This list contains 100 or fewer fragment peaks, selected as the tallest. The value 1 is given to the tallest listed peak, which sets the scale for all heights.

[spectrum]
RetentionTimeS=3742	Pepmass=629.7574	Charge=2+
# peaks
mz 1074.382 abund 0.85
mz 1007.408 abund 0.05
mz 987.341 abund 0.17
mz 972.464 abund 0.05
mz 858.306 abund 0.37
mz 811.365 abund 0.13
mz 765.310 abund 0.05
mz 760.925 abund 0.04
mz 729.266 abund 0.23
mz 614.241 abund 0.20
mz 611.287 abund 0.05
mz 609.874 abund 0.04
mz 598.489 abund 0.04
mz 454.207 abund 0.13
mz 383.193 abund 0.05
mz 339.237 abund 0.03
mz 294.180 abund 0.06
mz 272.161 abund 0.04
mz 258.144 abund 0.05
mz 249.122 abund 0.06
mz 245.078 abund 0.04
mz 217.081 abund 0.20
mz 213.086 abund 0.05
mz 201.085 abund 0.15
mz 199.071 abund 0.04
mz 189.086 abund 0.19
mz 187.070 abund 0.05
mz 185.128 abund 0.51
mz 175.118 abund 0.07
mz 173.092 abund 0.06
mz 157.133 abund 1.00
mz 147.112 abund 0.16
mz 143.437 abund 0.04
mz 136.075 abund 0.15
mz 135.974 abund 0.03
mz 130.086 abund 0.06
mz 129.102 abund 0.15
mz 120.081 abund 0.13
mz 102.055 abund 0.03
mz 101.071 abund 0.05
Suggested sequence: ALSEEDC[Carbamidomethyl]C[Carbamidomethyl]FK, confident
Mods: carbamidomethylation on C7 and carbamidomethylation on C8 | Calculated monoisotopic mass: 1257.5006 Da | Explained intensity: 78% | Organism: Homo sapiens | Precursor neutral mass: 1257.500 Da
Peak assignments:
a2	157.133
y8	1074.382
b2	185.128
y6	858.306
y5	729.266
internal-SE	217.081
y4	614.241
internal-SE-CO	189.086
y7	987.341
y1	147.112
y1-H2O	129.102
immonium F	120.081
y3	454.207
y2	294.180
y1-NH3	130.086
b4-H2O	383.193
b3	272.161
internal-SE-H2O	199.071
immonium E	102.055

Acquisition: The sample is from Homo sapiens. Conditions of this sample: material: colorectal tissue, microdissected cells (FFPE); clinical group: adenoma. Fragmentation was done with HCD.